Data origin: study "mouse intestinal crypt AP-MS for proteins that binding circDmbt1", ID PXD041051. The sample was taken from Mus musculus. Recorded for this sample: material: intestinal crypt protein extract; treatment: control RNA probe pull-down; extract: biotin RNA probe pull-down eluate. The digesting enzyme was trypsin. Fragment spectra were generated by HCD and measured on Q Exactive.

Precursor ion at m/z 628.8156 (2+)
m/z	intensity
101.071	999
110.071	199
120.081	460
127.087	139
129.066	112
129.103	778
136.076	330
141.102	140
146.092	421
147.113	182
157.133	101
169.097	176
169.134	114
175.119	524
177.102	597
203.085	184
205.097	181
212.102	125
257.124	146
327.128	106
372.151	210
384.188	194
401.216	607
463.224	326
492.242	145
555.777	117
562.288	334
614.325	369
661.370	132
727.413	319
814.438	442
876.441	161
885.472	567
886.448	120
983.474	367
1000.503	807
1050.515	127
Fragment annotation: y1 +R 175.119, y3 +PE 401.216, y5 +NV 614.325, y6 +L 727.413, y7 +S 814.438, y8 +A 885.472, y9 +D 1000.503, b1 +[Carbamidomethyl]-A 129.066, b2 +Q 257.124, b3 +D 372.151, y3-NH3 384.188, y9-NH3 983.474, y9-NH3++ 492.242, y10-H2O++ 555.777, a1 101.071
Candidate sequences:
  [Carbamidomethyl]-AQDASLNVPER [probable]
PTMs: carbamidomethylation on the N-terminus
Chemical formula: C51H85N17O20
Theoretical neutral mass: 1255.6157 Da
Share of listed intensity explained: 52%
Cleavages seen: 8 of 10
Protein: Myb-binding protein 1A (Mybbp1a, Q7TPV4)
Residues: 431-441
Species: Mus musculus
Neutral mass: 1255.617 Da
Order not shown by the fragments: N7-V8, P9-E10